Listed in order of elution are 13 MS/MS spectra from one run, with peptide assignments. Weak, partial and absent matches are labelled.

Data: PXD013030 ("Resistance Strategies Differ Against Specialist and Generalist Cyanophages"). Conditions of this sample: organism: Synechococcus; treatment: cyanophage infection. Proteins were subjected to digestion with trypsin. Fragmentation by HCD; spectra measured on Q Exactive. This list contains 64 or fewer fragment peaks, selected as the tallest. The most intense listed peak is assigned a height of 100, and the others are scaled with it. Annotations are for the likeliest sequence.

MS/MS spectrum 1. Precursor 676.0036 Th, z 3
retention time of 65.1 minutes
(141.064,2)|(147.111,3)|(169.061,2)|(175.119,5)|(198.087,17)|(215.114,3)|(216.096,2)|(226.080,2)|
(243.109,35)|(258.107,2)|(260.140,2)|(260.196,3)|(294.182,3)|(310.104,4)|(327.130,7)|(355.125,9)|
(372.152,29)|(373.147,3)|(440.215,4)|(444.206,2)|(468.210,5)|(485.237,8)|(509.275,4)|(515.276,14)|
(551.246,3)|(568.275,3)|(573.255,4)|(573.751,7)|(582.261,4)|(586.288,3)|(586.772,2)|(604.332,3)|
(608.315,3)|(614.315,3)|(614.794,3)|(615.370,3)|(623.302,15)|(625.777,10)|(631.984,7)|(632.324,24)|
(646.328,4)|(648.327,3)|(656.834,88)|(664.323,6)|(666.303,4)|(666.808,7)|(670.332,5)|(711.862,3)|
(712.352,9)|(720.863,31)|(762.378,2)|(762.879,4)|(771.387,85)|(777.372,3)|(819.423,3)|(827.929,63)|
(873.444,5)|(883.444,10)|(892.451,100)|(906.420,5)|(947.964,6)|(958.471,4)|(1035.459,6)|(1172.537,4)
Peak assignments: 175.12: y1, 215.11: a2, 226.08: b2-NH3, 243.11: b2, 258.11: internal QE, 355.13: b3-NH3, 372.15: b3, 468.21: b4-NH3, 485.24: b4, 515.28: y9 2+, 568.28: b5-H2O, 586.29: b5, 648.33: y12-NH3 2+, 656.83: y12 2+, 670.33: prec-NH3 3+, 711.86: y13-H2O 2+, 712.35: y13-NH3 2+, 720.86: y13 2+, 762.38: y14-H2O 2+, 762.88: y14-NH3 2+, 771.39: y14 2+, 819.42: y15-NH3 2+, 827.93: y15 2+, 873.44: y8, 883.44: y16-H2O 2+, 892.45: y16 2+, 947.96: y17-NH3 2+
Assignment: (cam)-GQELTQPADRPTSSPQTR (uncertain)

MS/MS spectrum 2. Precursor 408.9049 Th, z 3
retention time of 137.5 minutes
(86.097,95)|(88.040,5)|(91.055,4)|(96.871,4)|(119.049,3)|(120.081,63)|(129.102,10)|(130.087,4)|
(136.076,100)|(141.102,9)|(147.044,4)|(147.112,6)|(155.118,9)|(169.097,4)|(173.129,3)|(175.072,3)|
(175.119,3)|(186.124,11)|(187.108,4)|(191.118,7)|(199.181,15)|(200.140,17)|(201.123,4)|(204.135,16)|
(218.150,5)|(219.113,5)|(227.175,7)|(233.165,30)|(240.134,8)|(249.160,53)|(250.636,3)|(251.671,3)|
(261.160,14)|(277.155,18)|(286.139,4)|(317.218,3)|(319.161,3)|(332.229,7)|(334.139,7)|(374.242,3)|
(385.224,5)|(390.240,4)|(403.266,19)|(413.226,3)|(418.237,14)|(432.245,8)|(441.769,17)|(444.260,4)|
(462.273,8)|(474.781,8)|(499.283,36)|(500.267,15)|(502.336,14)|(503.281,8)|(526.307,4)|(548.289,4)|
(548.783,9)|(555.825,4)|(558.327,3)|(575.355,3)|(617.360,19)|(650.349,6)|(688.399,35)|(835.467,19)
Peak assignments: 86.10: immonium L/I, 88.04: immonium D, 120.08: immonium F, 129.10: y1-H2O, 130.09: y1-NH3, 136.08: immonium Y, 147.11: y1, 191.12: internal FA-CO, 199.18: internal LL-CO, 219.11: internal FA, 227.18: internal LL, 233.17: internal LF-CO, 249.16: a2, 251.67: y4 2+, 261.16: internal LF, 277.16: b2, 286.14: internal ADV, 332.23: y2, 334.14: internal FAD, 374.24: internal LLF, 390.24: b3, 403.27: y3, 418.24: y7 2+, 474.78: y8 2+, 502.34: y4, 617.36: y5, 688.40: y6, 835.47: y7
Assignment: YLLFADVAK(cam)K (uncertain); alternatively YLLFADVAKK(cam) (outside chance)

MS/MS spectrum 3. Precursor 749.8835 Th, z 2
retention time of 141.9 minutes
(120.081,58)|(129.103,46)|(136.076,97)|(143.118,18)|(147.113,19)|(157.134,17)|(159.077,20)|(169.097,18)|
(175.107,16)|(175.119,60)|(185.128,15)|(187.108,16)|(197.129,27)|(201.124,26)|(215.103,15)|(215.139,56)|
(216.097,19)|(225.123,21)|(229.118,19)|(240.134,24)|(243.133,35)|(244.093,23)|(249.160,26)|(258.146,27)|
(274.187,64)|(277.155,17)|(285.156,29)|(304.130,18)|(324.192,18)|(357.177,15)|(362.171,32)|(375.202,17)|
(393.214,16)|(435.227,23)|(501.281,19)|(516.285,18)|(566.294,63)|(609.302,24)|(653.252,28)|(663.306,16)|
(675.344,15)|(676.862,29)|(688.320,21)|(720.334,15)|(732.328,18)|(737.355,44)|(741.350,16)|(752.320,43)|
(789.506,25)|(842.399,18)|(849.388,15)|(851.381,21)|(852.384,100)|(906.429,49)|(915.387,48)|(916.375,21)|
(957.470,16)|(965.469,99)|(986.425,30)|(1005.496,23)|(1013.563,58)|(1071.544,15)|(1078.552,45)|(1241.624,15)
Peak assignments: 129.10: a2, 136.08: immonium Y, 175.12: y1, 240.13: b3-H2O, 258.15: b3, 274.19: y2, 357.18: internal IDQ, 435.23: internal GTYL, 516.29: b5-H2O, 609.30: y5, 720.33: y6-NH3, 737.36: y6, 852.38: y7, 965.47: y8, 1078.55: y9, 1241.62: y10
Assignment: VGTYLIDQGYDVR (secure)

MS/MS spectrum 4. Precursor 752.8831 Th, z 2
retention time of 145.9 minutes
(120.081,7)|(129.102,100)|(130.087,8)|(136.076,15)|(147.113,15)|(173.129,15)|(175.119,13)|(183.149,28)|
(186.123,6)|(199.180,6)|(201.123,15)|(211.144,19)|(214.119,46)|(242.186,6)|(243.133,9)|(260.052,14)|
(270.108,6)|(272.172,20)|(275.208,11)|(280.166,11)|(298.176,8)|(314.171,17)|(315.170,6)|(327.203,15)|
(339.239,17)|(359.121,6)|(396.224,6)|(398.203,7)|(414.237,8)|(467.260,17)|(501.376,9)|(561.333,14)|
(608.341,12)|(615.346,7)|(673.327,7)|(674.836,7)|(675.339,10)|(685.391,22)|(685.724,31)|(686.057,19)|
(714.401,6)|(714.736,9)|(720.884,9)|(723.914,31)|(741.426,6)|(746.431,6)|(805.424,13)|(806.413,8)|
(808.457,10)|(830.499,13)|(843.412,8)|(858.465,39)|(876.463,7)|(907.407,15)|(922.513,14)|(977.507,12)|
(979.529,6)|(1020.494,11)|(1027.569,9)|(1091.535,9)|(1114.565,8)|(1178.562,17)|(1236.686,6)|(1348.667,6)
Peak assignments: 120.08: immonium F, 129.10: a1, 175.12: y1, 186.12: a2, 214.12: b2, 327.20: b3, 396.22: b4-H2O, 414.24: b4, 467.26: b5-H2O, 674.84: y12 2+, 675.34: y12 2+ 13C, 720.88: prec-CH4SO 2+, 843.41: y7-CH4SO, 907.41: y7, 1020.49: y8, 1091.54: y9, 1114.57: y10-CH4SO, 1178.56: y10, 1348.67: y12
Assignment: (cam)-VGLSALTM(ox)AEHFR (probable)

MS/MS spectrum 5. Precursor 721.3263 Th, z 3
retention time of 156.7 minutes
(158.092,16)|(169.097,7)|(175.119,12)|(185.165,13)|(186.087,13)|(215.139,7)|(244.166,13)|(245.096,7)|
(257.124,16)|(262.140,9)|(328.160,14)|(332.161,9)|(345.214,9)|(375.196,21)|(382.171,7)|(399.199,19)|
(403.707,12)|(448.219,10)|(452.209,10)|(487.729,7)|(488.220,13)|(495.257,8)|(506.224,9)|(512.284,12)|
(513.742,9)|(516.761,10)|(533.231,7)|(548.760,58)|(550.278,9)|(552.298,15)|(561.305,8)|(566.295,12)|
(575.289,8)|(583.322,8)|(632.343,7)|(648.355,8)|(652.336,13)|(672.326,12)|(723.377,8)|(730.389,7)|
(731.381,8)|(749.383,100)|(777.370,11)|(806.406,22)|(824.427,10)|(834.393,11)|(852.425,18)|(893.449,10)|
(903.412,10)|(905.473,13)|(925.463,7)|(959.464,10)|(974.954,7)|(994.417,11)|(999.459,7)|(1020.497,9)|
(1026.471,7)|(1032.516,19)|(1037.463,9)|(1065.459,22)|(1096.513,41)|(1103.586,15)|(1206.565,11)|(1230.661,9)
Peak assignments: 262.14: y2, 448.22: y3, 516.76: y9-CH4SO 2+, 533.23: b11 2+, 548.76: y9 2+, 561.31: y4, 632.34: y5, 777.37: b8, 834.39: b9, 852.43: y7, 994.42: b10, 999.46: y8, 1032.52: y9-CH4SO, 1037.46: y19 2+, 1065.46: b11, 1096.51: y9
Assignment: SGHPGLPMGC(cam)APM(ox)GYALWDK via the M+1 peak (secure)

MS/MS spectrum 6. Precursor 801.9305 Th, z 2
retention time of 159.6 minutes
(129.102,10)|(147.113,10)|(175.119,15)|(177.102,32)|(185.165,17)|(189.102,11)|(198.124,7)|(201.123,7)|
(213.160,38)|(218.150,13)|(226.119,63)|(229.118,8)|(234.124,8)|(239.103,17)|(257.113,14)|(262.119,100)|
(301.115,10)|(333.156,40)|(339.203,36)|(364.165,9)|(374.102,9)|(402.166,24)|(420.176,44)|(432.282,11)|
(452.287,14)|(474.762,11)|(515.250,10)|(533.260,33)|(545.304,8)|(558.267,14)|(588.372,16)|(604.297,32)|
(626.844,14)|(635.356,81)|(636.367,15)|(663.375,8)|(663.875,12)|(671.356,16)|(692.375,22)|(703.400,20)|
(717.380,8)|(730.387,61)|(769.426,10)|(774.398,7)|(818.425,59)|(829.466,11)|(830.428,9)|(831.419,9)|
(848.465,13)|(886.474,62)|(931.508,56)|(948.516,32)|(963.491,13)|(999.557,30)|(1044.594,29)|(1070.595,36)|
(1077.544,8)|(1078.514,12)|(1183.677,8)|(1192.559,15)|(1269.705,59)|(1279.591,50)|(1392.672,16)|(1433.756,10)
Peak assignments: 175.12: y1, 229.12: a2, 239.10: b2-H2O, 257.11: b2, 402.17: b3-H2O, 420.18: b3, 515.25: b4-H2O, 533.26: b4, 604.30: b5, 717.38: b6, 730.39: y7, 774.40: b7, 886.47: y9, 999.56: y10, 1070.60: y11, 1183.68: y12
Assignment: (+26)-ETYIALGVPTQSAAR (favoured)

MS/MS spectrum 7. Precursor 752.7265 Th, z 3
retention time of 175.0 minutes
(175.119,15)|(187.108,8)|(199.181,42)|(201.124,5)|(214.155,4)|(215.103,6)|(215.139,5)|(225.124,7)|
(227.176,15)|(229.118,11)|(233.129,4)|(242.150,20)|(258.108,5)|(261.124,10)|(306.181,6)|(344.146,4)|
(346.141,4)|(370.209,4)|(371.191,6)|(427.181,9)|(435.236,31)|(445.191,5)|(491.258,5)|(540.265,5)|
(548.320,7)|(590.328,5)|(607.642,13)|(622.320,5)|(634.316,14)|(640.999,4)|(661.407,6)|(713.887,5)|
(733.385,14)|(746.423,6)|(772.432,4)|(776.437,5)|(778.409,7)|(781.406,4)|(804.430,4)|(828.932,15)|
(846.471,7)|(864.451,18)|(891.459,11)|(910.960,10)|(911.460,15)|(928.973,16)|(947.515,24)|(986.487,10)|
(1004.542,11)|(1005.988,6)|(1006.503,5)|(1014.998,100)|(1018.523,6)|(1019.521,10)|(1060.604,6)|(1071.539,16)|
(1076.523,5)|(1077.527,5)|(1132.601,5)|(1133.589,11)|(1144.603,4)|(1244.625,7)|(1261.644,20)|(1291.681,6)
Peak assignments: 175.12: y1, 199.18: a2, 227.18: b2, 713.89: y13 2+, 778.41: y14 2+, 828.93: y15 2+, 864.45: y16 2+, 928.97: y17 2+, 986.49: y18 2+, 1005.99: y19-H2O 2+, 1015.00: y19 2+
Assignment: LLGDEATEELLEGGTPEGLRR via the M+1 peak (probable)

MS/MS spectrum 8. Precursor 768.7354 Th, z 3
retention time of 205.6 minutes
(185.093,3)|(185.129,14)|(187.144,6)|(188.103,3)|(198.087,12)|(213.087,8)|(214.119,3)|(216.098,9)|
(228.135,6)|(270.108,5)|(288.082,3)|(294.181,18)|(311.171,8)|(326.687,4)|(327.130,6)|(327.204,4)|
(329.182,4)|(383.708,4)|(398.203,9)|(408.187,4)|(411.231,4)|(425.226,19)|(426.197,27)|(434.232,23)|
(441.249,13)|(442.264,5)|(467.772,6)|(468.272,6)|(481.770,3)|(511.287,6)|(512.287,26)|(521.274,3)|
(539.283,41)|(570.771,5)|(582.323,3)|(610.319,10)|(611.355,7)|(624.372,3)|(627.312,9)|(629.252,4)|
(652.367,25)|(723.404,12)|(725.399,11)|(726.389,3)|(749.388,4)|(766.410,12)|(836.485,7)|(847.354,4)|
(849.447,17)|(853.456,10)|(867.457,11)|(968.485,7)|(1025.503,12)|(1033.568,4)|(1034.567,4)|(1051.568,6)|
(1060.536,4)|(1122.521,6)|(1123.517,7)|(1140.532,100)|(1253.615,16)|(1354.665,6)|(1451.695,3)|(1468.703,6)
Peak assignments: 185.09: internal PD-CO, 185.13: b2, 188.10: internal NT-CO, 198.09: internal NT-H2O, 213.09: internal PD, 214.12: internal NV, 216.10: internal NT, 228.14: internal IN, 270.11: internal PDG, 288.08: internal N(deam)GD, 294.18: y2, 311.17: internal INT-H2O, 327.13: internal PDGG, 327.20: internal GGVI, 329.18: internal INT, 426.20: internal PDGGV, 441.25: y3, 442.26: internal IINT, 512.29: y4, 539.28: internal PDGGVI, 570.77: y10 2+, 582.32: a7, 610.32: b7, 611.36: y5, 627.31: y11 2+, 723.40: b8, 725.40: y6, 836.49: b9, 853.46: y7, 968.49: y8, 1025.50: y9, 1033.57: b11-H2O, 1034.57: b11-H2O 13C, 1051.57: b11, 1060.54: y20 2+, 1122.52: y10-H2O, 1123.52: y10-H2O 13C, 1140.53: y10, 1253.62: y11, 1354.67: y12, 1468.70: y13
Assignment: ALPDGGVIINTLN(deam)GDQNVAFFK (secure)

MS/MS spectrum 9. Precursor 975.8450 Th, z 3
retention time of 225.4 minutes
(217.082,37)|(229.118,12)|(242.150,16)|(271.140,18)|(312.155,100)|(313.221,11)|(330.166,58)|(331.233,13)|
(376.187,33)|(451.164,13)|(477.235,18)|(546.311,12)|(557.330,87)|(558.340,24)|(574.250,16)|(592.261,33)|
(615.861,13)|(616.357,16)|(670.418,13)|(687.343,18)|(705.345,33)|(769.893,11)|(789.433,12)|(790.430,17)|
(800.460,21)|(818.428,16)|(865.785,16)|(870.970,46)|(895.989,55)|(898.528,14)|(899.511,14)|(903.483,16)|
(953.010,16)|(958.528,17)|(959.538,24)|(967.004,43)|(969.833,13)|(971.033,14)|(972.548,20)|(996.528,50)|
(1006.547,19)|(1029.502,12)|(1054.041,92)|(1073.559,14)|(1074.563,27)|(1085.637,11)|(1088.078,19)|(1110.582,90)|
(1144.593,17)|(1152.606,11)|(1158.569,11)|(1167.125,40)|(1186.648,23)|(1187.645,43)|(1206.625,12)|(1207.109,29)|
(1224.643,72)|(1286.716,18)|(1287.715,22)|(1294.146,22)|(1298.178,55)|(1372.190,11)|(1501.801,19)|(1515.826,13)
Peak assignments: 217.08: b2, 229.12: internal DL, 312.16: b3-H2O, 313.22: y3-H2O, 330.17: b3, 331.23: y3, 376.19: internal LFD, 477.24: b4, 557.33: y5, 574.25: b5-H2O, 592.26: b5, 615.86: y11 2+, 616.36: y11 2+ 13C, 670.42: y6, 687.34: b6-H2O, 705.35: b6, 818.43: b7, 865.79: y23 3+, 895.99: y16 2+, 898.53: y8, 903.48: y24 3+, 953.01: y17 2+, 969.83: prec-NH3 3+, 996.53: y18 2+, 1054.04: y19 2+, 1110.58: y20 2+, 1167.13: y21 2+, 1224.64: y22 2+, 1298.18: y23 2+
Assignment: DTLFDLLDSNPGYKDFGKEVIPEALK via the M+1 peak (probable)

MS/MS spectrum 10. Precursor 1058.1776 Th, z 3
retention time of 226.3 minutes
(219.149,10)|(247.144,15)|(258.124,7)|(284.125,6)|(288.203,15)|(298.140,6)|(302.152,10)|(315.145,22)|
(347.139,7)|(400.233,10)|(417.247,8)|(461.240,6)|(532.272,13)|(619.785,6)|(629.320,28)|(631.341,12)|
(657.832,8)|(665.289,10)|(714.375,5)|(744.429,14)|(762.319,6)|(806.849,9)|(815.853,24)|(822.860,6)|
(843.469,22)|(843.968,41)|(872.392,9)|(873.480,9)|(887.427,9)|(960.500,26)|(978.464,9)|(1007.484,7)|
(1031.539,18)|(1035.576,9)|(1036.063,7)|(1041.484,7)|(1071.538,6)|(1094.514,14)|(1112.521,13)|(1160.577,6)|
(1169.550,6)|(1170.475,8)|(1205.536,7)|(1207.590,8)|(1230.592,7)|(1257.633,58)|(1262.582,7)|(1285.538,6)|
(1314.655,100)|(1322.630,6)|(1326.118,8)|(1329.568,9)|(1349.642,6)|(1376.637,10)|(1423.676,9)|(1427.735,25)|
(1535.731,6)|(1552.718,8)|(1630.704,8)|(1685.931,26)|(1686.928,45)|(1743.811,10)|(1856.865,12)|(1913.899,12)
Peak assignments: 219.15: a2, 247.14: b2, 258.12: y4-NH3 2+, 284.13: internal GPE, 288.20: y2, 298.14: internal PEA, 347.14: internal C(cam)VS, 417.25: y3, 461.24: b4, 532.27: y4, 629.32: y11 2+, 631.34: y5, 657.83: y12 2+, 665.29: b13 2+, 714.38: y13 2+, 744.43: y6, 806.85: b16-H2O 2+, 815.85: b16 2+, 872.39: b17 2+, 960.50: y8, 1031.54: y9, 1041.48: b10, 1094.51: b11-H2O, 1112.52: b11, 1160.58: y10, 1169.55: b12, 1257.63: y11, 1314.66: y12, 1329.57: b13, 1427.74: y13, 1630.70: b16, 1856.87: b18, 1913.90: b19
Assignment: VFVDPMHGSAAGC(cam)VSDLLGPEASELVDEIR via the M+2 peak (secure)

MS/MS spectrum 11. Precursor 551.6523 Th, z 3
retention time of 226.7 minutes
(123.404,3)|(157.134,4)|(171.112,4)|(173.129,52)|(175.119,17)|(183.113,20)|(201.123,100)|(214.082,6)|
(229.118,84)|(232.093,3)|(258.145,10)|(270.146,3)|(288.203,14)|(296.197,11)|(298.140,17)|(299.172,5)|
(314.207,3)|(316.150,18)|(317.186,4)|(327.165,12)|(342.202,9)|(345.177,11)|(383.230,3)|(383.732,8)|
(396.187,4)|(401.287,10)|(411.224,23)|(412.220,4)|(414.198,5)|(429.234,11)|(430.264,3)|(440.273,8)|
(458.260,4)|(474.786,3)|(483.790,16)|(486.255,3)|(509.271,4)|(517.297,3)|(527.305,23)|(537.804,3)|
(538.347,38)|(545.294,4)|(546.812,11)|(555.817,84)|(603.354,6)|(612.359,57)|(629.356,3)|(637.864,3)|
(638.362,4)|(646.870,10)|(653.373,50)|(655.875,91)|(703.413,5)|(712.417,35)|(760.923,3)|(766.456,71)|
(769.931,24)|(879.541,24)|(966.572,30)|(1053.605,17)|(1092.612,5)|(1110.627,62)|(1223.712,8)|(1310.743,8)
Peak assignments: 171.11: internal LG, 175.12: y1, 201.12: a2, 214.08: internal GSS-H2O, 229.12: b2, 232.09: internal GSS, 258.15: internal SLG, 288.20: y2, 298.14: internal DIS-H2O, 314.21: a3, 316.15: internal DIS, 342.20: b3, 345.18: internal SLGS, 383.73: y6 2+, 401.29: y3, 411.22: b4-H2O, 429.23: b4, 440.27: y7 2+, 474.79: y8-H2O 2+, 483.79: y8 2+, 527.31: y9 2+, 538.35: y4, 546.81: y10-H2O 2+, 555.82: y10 2+, 603.35: y11-H2O 2+, 612.36: y11 2+, 646.87: y12-H2O 2+, 653.37: y5, 655.88: y12 2+, 703.41: y13-H2O 2+, 712.42: y13 2+, 760.92: y14-H2O 2+, 766.46: y6, 769.93: y14 2+, 879.54: y7, 966.57: y8, 1053.61: y9, 1092.61: y10-H2O, 1110.63: y10, 1223.71: y11, 1310.74: y12
Assignment: IDISLGSSIIDHLLR via the M+1 peak (secure)

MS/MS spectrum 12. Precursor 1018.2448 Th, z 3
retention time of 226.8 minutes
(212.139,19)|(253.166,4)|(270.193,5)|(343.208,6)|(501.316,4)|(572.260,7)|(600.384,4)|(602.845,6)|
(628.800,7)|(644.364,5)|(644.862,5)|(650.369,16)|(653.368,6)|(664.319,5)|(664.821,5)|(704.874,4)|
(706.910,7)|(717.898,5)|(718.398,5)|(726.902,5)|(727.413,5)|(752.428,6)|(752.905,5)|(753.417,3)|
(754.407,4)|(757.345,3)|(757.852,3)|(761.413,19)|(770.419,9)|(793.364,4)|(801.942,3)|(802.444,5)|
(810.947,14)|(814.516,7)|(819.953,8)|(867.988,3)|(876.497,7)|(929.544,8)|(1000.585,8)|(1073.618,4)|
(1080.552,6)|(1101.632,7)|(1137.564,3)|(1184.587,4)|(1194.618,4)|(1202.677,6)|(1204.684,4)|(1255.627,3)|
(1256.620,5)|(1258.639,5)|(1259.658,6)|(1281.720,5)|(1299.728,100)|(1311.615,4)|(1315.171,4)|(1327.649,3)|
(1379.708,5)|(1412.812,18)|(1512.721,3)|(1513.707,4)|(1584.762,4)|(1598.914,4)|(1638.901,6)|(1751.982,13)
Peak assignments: 253.17: b2-NH3, 270.19: b2, 501.32: y4, 600.38: y5, 602.85: b12 2+, 644.36: b13-H2O 2+, 644.86: b13-NH3 2+, 650.37: y12 2+, 653.37: b13 2+, 706.91: y13 2+, 717.90: b14-H2O 2+, 718.40: b14-H2O 2+ 13C, 726.90: b14 2+, 761.41: b15-H2O 2+, 770.42: b15 2+, 810.95: b16-H2O 2+, 814.52: y7, 819.95: b16 2+, 867.99: b17-NH3 2+, 876.50: b17 2+, 929.54: y8, 1000.59: y9, 1101.63: y10, 1202.68: y11, 1204.68: b12, 1281.72: y12-H2O, 1299.73: y12, 1412.81: y13, 1598.91: y15, 1638.90: b16, 1751.98: b17
Assignment: IRPISGQGPINATFSVLPTTADTIVNVLR via the M+2 peak (secure)

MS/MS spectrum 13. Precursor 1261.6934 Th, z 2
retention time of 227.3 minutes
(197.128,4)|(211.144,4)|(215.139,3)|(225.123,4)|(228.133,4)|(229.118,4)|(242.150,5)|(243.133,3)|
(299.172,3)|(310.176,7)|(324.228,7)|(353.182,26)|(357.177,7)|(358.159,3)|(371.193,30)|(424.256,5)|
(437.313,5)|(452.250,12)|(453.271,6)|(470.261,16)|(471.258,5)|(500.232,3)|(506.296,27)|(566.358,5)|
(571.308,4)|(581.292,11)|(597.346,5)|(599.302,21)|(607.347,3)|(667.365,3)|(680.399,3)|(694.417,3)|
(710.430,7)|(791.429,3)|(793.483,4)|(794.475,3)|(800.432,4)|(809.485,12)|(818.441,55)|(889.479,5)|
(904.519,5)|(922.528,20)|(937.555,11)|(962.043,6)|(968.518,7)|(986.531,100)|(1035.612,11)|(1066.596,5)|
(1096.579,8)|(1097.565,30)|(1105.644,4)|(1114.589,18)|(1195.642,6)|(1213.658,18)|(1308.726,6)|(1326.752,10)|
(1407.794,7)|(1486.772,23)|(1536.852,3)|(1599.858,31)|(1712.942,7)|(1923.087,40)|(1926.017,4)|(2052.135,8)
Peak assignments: 197.13: internal PV, 211.14: internal PL, 215.14: a2, 225.12: b2-H2O, 228.13: internal QV, 229.12: internal VE, 242.15: internal LQ, 243.13: b2, 310.18: y2, 324.23: internal PLI, 353.18: b3-H2O, 357.18: internal QVE, 371.19: b3, 437.31: internal PLIL, 452.25: b4-H2O, 453.27: internal EPLI, 470.26: b4, 506.30: y4, 571.31: a5, 581.29: b5-H2O, 597.35: internal PLILC(cam), 599.30: b5, 607.35: y5, 710.43: internal PLILC(cam)L, 791.43: b7-H2O, 800.43: y15 2+, 818.44: y8, 889.48: y9, 904.52: b8-H2O, 922.53: b8, 962.04: y18 2+, 968.52: y10-H2O, 986.53: y10, 1035.61: b9, 1096.58: y11-H2O, 1097.57: y11-NH3, 1114.59: y11, 1195.64: b10, 1213.66: y12, 1308.73: b11, 1326.75: y13, 1407.79: b12, 1486.77: y14, 1599.86: y15, 1712.94: y16, 1923.09: y18, 2052.14: y19
Assignment: ELQVEPLILC(cam)LVQPAPGGTPVYK via the M+1 peak (secure)